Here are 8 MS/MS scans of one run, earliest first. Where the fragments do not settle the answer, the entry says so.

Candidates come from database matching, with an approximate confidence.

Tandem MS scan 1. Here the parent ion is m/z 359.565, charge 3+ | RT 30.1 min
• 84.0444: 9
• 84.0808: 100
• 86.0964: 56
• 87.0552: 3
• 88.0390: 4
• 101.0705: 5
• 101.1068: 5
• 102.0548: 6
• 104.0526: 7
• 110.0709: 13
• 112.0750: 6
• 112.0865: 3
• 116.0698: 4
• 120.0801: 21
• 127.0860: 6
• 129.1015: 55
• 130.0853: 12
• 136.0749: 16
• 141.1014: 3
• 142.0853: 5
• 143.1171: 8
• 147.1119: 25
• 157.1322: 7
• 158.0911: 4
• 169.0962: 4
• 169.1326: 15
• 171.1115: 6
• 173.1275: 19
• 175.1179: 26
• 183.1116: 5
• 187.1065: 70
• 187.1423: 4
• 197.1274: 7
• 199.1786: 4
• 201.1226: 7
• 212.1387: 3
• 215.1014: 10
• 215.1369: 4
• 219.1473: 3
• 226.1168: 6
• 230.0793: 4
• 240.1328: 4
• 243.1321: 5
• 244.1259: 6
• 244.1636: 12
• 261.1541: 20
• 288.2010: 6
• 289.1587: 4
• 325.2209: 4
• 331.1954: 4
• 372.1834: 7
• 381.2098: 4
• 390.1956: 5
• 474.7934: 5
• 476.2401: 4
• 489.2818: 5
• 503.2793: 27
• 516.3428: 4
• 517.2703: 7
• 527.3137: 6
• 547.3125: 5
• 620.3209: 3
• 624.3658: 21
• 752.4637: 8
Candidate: KPVKPPVSPK, probability 0.90
What each peak is:
m/z 84.0808: imm. K-NH3
m/z 101.1068: a1
m/z 129.1015: y1-H2O
m/z 130.0853: y1-NH3
m/z 147.1119: y1
m/z 244.1636: y2
m/z 325.2209: b3
m/z 331.1954: y3
m/z 474.7934: y9++
m/z 527.3137: y5
m/z 624.3658: y6
m/z 752.4637: y7

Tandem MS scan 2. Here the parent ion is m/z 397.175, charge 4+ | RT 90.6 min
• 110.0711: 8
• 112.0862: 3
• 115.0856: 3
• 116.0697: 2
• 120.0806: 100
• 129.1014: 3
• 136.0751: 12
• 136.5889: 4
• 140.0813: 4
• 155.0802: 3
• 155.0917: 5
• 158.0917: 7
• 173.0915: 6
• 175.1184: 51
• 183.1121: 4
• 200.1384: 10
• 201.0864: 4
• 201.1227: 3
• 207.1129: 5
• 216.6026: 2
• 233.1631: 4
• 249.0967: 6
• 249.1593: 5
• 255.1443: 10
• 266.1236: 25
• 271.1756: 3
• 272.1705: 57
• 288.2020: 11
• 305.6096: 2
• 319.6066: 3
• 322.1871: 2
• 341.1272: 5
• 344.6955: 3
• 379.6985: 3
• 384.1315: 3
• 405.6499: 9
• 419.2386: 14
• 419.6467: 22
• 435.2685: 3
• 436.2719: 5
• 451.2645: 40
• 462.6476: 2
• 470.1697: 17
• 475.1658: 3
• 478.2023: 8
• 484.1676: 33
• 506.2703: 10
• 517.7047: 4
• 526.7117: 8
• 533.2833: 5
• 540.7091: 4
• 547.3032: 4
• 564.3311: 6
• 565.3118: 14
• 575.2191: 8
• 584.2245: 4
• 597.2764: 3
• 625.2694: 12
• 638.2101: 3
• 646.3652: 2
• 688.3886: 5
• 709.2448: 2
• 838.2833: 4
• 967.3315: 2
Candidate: AEAEAQAEELSFPR plus a calcium ion in place of two protons (+37.947 Da), site not determined, probability 0.90
What each peak is:
m/z 112.0862: imm. R-NH3
m/z 120.0806: imm. F
m/z 136.5889: y2++
m/z 158.0917: y1-NH3
m/z 173.0915: a2
m/z 175.1184: y1
m/z 183.1121: internal-LS-H2O
m/z 201.0864: b2
m/z 201.1227: internal-LS
m/z 255.1443: y2-NH3
m/z 272.1705: y2
m/z 419.2386: y3
m/z 506.2703: y4
m/z 638.2101: b6
m/z 709.2448: b7
m/z 838.2833: b8
m/z 967.3315: b9

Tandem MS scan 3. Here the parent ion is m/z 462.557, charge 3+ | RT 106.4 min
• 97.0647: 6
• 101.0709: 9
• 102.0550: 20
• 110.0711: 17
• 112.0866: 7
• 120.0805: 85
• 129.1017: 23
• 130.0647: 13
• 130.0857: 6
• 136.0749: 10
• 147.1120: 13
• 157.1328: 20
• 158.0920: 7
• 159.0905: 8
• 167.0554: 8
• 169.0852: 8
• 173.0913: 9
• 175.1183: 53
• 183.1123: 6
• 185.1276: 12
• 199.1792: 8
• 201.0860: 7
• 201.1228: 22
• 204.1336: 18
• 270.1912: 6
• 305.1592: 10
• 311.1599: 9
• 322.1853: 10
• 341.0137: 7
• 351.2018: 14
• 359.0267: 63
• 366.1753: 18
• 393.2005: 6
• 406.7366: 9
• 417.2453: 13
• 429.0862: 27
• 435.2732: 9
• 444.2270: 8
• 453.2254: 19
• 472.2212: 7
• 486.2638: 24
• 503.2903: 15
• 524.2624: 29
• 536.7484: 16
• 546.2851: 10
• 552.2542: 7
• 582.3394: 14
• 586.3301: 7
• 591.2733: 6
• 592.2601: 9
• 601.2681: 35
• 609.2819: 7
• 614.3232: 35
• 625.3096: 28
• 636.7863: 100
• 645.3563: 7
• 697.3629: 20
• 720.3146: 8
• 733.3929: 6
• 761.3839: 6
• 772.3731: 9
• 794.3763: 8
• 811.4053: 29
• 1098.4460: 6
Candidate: IAEEFEVELER and a sodium ion in place of a proton (+21.982 Da), position not fixed by the fragments, probability 0.90
What each peak is:
m/z 102.0550: imm. E
m/z 112.0866: imm. R-NH3
m/z 120.0805: imm. F
m/z 157.1328: a2
m/z 158.0920: y1-NH3
m/z 175.1183: y1
m/z 185.1276: b2
m/z 417.2453: y3
m/z 472.2212: y7++
m/z 536.7484: y8++
m/z 546.2851: y4
m/z 592.2601: y9-H2O++
m/z 601.2681: y9++
m/z 636.7863: y10++
m/z 645.3563: y5

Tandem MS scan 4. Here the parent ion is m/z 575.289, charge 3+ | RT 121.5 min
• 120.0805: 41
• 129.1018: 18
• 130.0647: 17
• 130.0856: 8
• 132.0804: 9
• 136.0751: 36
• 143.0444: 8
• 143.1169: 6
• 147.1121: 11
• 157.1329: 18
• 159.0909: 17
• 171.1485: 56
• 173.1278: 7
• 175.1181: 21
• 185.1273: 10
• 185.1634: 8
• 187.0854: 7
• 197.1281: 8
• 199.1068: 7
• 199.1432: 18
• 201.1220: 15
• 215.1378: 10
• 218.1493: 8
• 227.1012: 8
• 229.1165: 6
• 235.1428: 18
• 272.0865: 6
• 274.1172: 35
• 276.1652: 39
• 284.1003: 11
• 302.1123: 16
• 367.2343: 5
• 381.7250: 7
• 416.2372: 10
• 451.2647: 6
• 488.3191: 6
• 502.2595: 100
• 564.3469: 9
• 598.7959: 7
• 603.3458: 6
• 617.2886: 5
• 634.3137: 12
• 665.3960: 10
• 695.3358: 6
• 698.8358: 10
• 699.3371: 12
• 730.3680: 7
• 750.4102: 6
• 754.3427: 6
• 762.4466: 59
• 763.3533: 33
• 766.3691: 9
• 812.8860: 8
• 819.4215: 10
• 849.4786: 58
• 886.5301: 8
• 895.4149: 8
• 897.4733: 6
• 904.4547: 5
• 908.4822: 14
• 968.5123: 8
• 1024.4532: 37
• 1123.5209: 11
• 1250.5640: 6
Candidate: no peptide assigned

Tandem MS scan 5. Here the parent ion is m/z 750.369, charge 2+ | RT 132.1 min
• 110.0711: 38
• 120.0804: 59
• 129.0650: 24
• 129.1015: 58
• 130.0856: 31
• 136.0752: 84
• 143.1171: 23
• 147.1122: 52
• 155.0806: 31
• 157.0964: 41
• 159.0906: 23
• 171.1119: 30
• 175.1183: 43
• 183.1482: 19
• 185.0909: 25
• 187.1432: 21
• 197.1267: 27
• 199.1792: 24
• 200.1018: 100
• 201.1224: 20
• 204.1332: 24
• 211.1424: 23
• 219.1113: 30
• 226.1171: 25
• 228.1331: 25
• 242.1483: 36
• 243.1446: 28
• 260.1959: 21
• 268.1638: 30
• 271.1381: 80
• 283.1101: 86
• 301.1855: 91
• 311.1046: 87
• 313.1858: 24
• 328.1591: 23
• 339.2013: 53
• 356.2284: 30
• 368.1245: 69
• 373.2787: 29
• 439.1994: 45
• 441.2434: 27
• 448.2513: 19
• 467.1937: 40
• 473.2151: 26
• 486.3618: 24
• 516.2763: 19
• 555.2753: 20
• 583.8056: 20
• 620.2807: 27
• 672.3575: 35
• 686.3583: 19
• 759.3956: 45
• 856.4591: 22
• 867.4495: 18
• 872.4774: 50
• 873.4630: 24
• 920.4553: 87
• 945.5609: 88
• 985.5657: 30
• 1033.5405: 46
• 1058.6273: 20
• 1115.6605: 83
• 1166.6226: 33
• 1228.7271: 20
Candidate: M[+15.9949]YGVLPW[+3.9949]NAFPGK, probability 0.85
What each peak is:
m/z 120.0804: imm. F
m/z 129.1015: y1-H2O
m/z 130.0856: y1-NH3
m/z 136.0752: imm. Y
m/z 147.1122: y1
m/z 159.0906: imm. W
m/z 204.1332: y2
m/z 283.1101: a2
m/z 301.1855: y3
m/z 311.1046: b2
m/z 368.1245: b3
m/z 439.1994: a4
m/z 448.2513: y4
m/z 467.1937: b4
m/z 473.2151: internal-PW[+3.9949]NA
m/z 516.2763: b5-CH4SO
m/z 620.2807: internal-PW[+3.9949]NAF
m/z 920.4553: y8
m/z 1033.5405: y9

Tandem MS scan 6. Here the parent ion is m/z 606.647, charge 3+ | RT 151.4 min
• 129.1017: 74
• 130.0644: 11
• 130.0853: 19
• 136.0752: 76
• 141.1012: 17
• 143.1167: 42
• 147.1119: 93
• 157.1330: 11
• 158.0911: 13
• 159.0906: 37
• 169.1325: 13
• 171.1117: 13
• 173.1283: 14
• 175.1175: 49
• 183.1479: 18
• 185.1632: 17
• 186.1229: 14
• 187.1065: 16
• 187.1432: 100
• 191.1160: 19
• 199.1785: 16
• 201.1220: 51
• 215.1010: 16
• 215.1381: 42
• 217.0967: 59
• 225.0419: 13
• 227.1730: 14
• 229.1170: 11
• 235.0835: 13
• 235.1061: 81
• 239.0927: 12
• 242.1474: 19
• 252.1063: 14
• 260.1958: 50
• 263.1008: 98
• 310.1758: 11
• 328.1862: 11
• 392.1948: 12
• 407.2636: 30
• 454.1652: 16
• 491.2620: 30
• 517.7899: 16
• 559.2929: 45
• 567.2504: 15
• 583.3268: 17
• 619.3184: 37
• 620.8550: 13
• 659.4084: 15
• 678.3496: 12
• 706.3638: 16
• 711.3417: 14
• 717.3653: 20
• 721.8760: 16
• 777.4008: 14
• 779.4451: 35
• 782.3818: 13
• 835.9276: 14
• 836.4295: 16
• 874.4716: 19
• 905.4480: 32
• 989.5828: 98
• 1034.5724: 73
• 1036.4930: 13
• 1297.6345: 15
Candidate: FDLSN[+0.9840]NHPLGMAIFLK, probability 0.65; or FDLSNN[+0.9840]HPLGMAIFLK, probability 0.30
What each peak is, assuming the first:
m/z 129.1017: y1-H2O
m/z 130.0853: y1-NH3
m/z 147.1119: y1
m/z 235.1061: a2
m/z 260.1958: y2
m/z 263.1008: b2
m/z 407.2636: y3
m/z 454.1652: internal-SN[+0.9840]NH
m/z 583.3268: internal-PLGMAI
m/z 678.3496: y12++
m/z 721.8760: y13++
m/z 779.4451: y7
m/z 835.9276: y15++
m/z 836.4295: y15++ iso1
m/z 989.5828: y9

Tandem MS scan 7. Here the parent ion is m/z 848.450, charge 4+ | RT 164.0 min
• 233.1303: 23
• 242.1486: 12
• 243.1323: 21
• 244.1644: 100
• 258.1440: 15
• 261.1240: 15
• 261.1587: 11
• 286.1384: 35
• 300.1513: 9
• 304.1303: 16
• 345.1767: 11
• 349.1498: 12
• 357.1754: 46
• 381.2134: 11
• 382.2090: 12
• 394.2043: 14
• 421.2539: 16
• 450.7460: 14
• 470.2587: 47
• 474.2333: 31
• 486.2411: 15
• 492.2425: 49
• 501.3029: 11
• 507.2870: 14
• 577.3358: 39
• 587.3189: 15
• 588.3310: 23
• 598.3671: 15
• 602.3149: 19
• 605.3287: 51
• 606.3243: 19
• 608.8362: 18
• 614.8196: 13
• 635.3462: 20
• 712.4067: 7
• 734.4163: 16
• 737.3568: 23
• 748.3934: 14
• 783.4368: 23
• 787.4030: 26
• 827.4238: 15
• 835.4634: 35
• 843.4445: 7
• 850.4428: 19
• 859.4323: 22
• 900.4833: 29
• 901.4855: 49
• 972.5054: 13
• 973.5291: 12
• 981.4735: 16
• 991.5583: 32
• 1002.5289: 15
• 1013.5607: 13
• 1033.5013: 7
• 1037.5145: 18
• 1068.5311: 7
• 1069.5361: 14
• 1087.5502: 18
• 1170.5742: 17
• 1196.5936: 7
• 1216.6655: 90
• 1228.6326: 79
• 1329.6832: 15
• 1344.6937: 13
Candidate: M[+15.9949]LPQPYLLDPSITLGQYVQPQGVTVVDFVR at M+1, probability 0.80
What each peak is:
m/z 233.1303: a2
m/z 258.1440: internal-GVT
m/z 261.1240: b2
m/z 349.1498: internal-GQY
m/z 382.2090: internal-PQGV
m/z 421.2539: y3
m/z 486.2411: b4
m/z 602.3149: internal-PYLLD
m/z 608.8362: y11++
m/z 635.3462: y5
m/z 734.4163: y6
m/z 835.4634: y7
m/z 859.4323: b7
m/z 972.5054: b8
m/z 973.5291: y9-H2O
m/z 991.5583: y9
m/z 1069.5361: b9-H2O
m/z 1087.5502: b9
m/z 1216.6655: y11

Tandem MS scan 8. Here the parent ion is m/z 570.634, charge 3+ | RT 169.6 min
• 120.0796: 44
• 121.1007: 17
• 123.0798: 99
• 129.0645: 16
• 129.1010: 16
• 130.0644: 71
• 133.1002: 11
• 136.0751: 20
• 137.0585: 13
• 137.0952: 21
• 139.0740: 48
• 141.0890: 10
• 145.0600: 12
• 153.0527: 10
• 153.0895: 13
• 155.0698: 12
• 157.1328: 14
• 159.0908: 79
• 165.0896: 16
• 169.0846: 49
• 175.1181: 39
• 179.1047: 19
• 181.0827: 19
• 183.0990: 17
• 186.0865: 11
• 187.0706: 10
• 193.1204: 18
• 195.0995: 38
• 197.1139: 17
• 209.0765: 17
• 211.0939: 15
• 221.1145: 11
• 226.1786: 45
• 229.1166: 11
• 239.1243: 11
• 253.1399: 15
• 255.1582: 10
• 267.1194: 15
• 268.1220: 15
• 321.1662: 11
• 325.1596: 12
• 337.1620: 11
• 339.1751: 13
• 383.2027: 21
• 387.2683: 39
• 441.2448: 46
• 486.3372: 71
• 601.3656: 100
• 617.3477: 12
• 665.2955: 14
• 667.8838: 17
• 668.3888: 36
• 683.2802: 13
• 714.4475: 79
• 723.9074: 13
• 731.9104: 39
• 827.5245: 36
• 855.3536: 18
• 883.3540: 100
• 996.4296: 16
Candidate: SC[+57.0215]QTALAEILDVLVR, carrying a sodium ion in place of a proton (+21.982 Da) at an undetermined site, probability 0.90
What each peak is:
m/z 175.1181: y1
m/z 387.2683: y3
m/z 486.3372: y4
m/z 601.3656: y5
m/z 667.8838: y12++
m/z 714.4475: y6
m/z 731.9104: y13++
m/z 827.5245: y7
m/z 855.3536: a8
m/z 883.3540: b8
m/z 996.4296: b9

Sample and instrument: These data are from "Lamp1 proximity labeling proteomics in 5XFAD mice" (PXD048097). Origin (species): Mus musculus. Digest: trypsin. These are HCD spectra acquired on Q Exactive.